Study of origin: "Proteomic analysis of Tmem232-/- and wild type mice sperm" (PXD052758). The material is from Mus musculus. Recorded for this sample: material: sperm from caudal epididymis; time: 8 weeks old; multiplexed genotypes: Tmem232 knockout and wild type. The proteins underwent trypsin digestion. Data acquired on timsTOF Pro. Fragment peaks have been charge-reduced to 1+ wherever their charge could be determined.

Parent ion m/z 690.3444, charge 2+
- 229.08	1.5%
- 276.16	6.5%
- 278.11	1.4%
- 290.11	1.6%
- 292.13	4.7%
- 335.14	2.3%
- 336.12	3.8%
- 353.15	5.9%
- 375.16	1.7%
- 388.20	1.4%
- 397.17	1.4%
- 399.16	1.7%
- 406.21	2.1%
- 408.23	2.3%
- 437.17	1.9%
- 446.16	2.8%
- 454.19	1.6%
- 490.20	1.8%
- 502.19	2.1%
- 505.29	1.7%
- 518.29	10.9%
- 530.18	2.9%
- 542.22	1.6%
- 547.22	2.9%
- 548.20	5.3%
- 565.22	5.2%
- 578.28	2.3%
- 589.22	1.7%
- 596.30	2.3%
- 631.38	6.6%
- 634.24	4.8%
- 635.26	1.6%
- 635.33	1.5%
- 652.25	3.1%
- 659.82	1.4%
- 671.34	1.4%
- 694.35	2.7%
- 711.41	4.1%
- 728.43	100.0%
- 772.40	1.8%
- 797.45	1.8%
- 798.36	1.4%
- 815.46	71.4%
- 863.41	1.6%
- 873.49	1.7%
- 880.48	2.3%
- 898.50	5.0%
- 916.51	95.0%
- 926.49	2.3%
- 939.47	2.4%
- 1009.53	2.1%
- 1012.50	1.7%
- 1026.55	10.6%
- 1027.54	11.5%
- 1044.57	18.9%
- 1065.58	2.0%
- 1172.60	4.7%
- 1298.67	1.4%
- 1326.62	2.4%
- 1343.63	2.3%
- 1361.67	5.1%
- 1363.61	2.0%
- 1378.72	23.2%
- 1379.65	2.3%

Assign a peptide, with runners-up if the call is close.
GDYQTSPLLETR
Chance of being right: 0.99
Alternatives: nothing close

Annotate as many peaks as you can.
y2 (276.16), int. YQ (292.13), b3 (336.12), y7 2+ (408.23), b4-H2O (446.16), y4 (518.29), b5-H2O (547.22), b5-NH3 (548.20), b5 (565.22), y5 (631.38), b6-H2O (634.24), b6 (652.25), y6-NH3 (711.41), y6 (728.43), y7-H2O (797.45), y7 (815.46), y8-H2O (898.50), y8 (916.51), y9-H2O (1026.55), y9-NH3 (1027.54), y9 (1044.57)

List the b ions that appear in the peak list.
b3, b5 and b6.

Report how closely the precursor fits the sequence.
The theoretical value, m/z 690.3437, yields a relative error of +1.0 ppm.

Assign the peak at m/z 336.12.
The signal at m/z 336.12 corresponds to b3, namely the first 3 residues (GDY), charge 1+.